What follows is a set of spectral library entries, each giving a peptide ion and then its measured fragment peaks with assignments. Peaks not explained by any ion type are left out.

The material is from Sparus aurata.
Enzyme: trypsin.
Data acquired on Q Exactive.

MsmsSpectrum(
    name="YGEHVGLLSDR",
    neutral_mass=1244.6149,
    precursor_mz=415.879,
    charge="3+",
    mz_array=[110.071, 136.075, 175.118, 209.139, 237.134, 306.119, 324.129, 377.176, 423.198, 448.749, 459.197, 487.192, 490.260, 541.781, 603.339, 643.282, 660.365, 756.364, 759.432],
    intensity_array=[33, 100, 31, 7, 6, 9, 24, 34, 5, 10, 5, 6, 20, 8, 8, 5, 39, 4, 17],
    annotation=["H immonium", "Y immonium", "y1", "internal HV-CO", "internal HV", "internal GEH-H2O", "internal GEH", "y3", "internal GEHV", "y8²⁺", "a4", "b4", "y4", "y10²⁺", "y5", "b6", "y6", "b7", "y7"]
)
How sure: very strong, 99%

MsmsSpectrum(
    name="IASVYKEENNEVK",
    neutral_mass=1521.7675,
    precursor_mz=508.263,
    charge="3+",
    mz_array=[129.102, 130.086, 136.075, 147.112, 157.133, 185.127, 240.133, 246.180, 258.143, 576.777, 669.826, 705.344, 861.389, 989.486, 1152.549],
    intensity_array=[100, 33, 39, 58, 53, 31, 23, 19, 27, 26, 25, 28, 37, 22, 18],
    annotation=["y1-H2O", "y1-NH3", "Y immonium", "y1", "a2", "b2", "internal ASV-H2O", "y2", "internal ASV", "y9²⁺", "y11²⁺", "y12²⁺", "y7", "y8", "y9"]
)
How sure: very strong, 99%

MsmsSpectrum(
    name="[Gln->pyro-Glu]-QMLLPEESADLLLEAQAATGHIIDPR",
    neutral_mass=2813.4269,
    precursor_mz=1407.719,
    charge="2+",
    mz_array=[227.102, 254.160, 255.144, 272.171, 342.202, 356.143, 356.163, 443.176, 629.240, 807.443, 824.381, 908.488, 979.526, 1050.563, 1178.625, 1249.661, 1378.695, 1491.786, 1604.869, 1991.058, 2202.066, 2346.179, 2543.249],
    intensity_array=[6, 3, 3, 100, 2, 13, 6, 6, 22, 3, 3, 4, 4, 4, 5, 7, 4, 10, 7, 2, 3, 4, 11],
    annotation=["internal PE", "y2-H2O", "y2-NH3", "y2", "internal DLL", "internal PEE", "b3", "internal PEES", "internal PEESAD", "y7", "b7", "y8", "y9", "y10", "y11", "y12", "y13", "y14", "y15", "y19", "b21", "y22", "b24"]
)
How sure: very strong, 99%

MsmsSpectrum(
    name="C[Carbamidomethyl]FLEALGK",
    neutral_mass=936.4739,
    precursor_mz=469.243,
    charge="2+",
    mz_array=[84.045, 84.081, 86.097, 102.055, 120.081, 129.102, 130.086, 133.043, 147.113, 186.123, 204.134, 215.139, 243.133, 280.111, 308.106, 314.170, 317.218, 388.255, 499.287, 517.297, 630.381],
    intensity_array=[8, 18, 100, 8, 54, 23, 15, 22, 20, 8, 28, 9, 10, 51, 10, 11, 9, 12, 4, 11, 20],
    annotation=["E-H2O immonium", "K-NH3 immonium", "L/I immonium", "E immonium", "F immonium", "y1-H2O", "y1-NH3", "a1", "y1", "y2-H2O", "y2", "internal LE-CO", "internal LE", "a2", "b2", "internal LEA", "y3", "y4", "y5-H2O", "y5", "y6"]
)
How sure: very strong, 99%

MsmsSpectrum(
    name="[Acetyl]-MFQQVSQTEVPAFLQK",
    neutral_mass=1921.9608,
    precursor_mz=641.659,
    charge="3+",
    mz_array=[141.102, 146.063, 147.112, 169.096, 174.058, 200.138, 216.097, 228.133, 231.096, 257.123, 257.159, 258.143, 275.170, 276.133, 316.164, 321.125, 352.209, 388.253, 404.191, 429.247, 449.183, 503.259, 535.323, 557.306, 577.241, 606.358, 676.308, 703.410, 802.478, 931.519, 1032.567],
    intensity_array=[7, 12, 11, 14, 7, 9, 9, 7, 9, 11, 7, 9, 9, 36, 22, 9, 26, 11, 20, 10, 6, 8, 12, 11, 14, 9, 14, 100, 19, 6, 8],
    annotation=["internal PA-CO", "a1", "y1", "internal PA", "b1", "internal QV-CO", "internal SQ", "internal QV", "internal TE", "internal QQ", "y2-H2O", "y2-NH3", "y2", "internal FQ", "internal PAF", "b2", "y6²⁺", "y3", "internal FQQ", "internal PAFL", "b3", "internal FQQV", "y4", "internal PAFLQ", "b4", "y5", "b5", "y6", "y7", "y8", "y9"]
)
How sure: very strong, 99%